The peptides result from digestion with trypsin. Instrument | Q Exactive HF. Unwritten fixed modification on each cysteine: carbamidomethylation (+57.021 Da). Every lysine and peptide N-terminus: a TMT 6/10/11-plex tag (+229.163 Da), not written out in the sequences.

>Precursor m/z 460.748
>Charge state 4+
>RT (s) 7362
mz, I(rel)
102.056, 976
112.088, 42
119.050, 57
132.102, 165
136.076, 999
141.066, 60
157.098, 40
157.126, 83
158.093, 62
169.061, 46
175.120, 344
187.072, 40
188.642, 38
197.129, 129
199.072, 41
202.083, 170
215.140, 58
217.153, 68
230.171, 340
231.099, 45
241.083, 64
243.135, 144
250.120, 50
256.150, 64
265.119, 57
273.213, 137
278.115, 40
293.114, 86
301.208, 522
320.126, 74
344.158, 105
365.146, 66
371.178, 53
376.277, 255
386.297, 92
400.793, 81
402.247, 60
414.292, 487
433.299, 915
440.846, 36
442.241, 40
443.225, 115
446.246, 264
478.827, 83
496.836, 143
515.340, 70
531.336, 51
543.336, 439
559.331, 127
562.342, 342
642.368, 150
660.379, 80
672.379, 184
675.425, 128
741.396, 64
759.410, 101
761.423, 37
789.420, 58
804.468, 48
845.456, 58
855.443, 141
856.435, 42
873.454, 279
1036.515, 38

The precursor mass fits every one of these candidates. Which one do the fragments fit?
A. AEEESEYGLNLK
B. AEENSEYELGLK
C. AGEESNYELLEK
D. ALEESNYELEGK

The peptide is ALEESNYELEGK (D).

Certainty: 99%
Peak annotations: 376.277 [y1]; 188.642 [y1²⁺]; 433.299 [y2]; 217.153 [y2²⁺]; 562.342 [y3]; 675.425 [y4]; 804.468 [y5]; 301.208 [b1]; 414.292 [b2]; 543.336 [b3]; 672.379 [b4]; 759.410 [b5]; 873.454 [b6]; 1036.515 [b7]; 741.396 [b5-H2O]; 855.443 [b6-H2O]; 856.435 [b6-NH3]; 273.213 [a1]; 386.297 [a2]; 515.340 [a3]; 845.456 [a6]; 169.061 [EG-H2O internal]; 187.072 [EG internal]; 202.083 [SN internal]; 215.140 [LE-CO internal]; 243.135 [LE internal]; 250.120 [NY-CO internal]; 265.119 [YE-CO internal]; 278.115 [NY internal]; 293.114 [YE internal]; 365.146 [SNY internal]; 102.056 [imm. E]; 136.076 [imm. Y]; 230.171 [intact tag]